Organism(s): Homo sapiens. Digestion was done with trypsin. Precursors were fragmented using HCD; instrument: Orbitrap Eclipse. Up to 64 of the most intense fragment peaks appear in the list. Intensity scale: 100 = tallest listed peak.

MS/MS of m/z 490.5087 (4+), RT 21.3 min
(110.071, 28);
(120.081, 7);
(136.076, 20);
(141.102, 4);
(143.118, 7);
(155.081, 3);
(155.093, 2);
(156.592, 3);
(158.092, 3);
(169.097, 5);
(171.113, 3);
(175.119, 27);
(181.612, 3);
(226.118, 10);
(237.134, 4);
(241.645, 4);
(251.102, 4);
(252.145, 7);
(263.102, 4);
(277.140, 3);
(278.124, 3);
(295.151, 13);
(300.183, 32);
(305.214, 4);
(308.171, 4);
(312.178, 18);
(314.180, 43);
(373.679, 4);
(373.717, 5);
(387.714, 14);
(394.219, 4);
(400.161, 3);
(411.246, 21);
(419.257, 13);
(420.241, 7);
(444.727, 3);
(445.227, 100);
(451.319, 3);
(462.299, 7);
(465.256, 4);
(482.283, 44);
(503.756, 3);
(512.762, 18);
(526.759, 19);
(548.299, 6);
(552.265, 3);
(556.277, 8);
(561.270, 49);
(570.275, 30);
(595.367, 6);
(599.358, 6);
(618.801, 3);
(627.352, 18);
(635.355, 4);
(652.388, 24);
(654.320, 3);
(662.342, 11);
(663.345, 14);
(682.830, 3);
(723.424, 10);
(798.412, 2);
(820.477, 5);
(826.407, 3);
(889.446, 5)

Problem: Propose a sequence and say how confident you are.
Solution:
1. (+304.21)-NAHFDYSPAGLAVHR - 99%

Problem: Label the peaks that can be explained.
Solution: 445.23 = b5++, 561.27 = b7-H2O++, 482.28 = y4, 314.18 = b3++, 570.28 = b7++, 110.07 = immonium H, 175.12 = y1, 652.39 = y6, 411.25 = y3, 136.08 = immonium Y, 526.76 = b6++, 312.18 = y2, 627.35 = b3, 387.71 = b4++, 295.15 = y2-NH3, 419.26 = b1, 723.42 = y7, 226.12 = internal-PAG, 143.12 = internal-GL-CO, 120.08 = immonium F, 462.30 = a2, 595.37 = y5, 599.36 = a3, 889.45 = b5, 820.48 = y8, 169.10 = internal-PA, 263.10 = internal-FD, 305.21 = cleaved tag, 251.10 = internal-YS, 237.13 = internal-VH, 465.26 = y4-NH3, 308.17 = internal-AVH, 241.65 = y4++, 394.22 = y3-NH3, 141.10 = internal-PA-CO, 158.09 = y1-NH3, 156.59 = y2++, 654.32 = b9++, 171.11 = internal-GL, 682.83 = b10++, 618.80 = b8++, 400.16 = internal-HFD

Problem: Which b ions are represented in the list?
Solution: b1, b3, b4, b5, b6, b7, b8, b9 and b10.